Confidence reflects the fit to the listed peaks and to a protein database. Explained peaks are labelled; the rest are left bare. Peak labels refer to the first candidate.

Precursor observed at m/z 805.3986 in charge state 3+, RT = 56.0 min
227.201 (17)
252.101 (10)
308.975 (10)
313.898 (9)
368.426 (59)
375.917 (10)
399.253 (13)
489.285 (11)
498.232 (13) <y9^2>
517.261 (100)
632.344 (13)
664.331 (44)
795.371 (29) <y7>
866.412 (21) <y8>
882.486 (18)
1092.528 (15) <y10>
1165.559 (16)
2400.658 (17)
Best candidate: KVLC[+57.0215]DFDAFLLPEALM[+15.9949]SGM[+15.9949]PK - 0.60
Measured neutral mass: 2413.174 Da

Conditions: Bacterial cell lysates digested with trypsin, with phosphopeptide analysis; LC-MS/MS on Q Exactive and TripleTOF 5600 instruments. The sample: organism: Helicobacter pylori. Protease: trypsin.